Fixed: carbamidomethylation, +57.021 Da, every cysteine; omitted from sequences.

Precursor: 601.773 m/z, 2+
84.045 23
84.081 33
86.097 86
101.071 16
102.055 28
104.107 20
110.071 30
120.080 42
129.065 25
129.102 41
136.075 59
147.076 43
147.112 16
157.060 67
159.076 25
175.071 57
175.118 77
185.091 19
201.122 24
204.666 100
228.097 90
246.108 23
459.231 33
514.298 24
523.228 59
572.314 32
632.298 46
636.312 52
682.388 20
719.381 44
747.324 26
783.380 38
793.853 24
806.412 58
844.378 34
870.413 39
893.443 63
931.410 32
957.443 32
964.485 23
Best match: SSASSFLNM[+15.9949]SR 90%
Modified residues: oxidation on M9 | Monoisotopic mass: 1201.5397 Da | Order taken from the database: N8-S10
Annotated peaks: [(228.10, "b3-18"), (86.10, "imm(L/I)"), (175.12, "y1"), (157.06, "b2-18"), (893.44, "y8-64"), (523.23, "y4"), (806.41, "y7-64"), (175.07, "b2"), (636.31, "y5"), (719.38, "y6-64"), (147.08, "a2"), (120.08, "imm(F)"), (870.41, "y7"), (783.38, "y6"), (459.23, "y4-64"), (957.44, "y8"), (572.31, "y5-64"), (159.08, "SA internal"), (964.49, "y9-64"), (246.11, "b3")]

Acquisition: The sample is from Mus musculus. Conditions of this sample: genotype: wild type; treatment: anti-MCCA antibody pull-down. Proteolytic enzyme: trypsin. MS2 spectra: HCD, acquired on Q Exactive.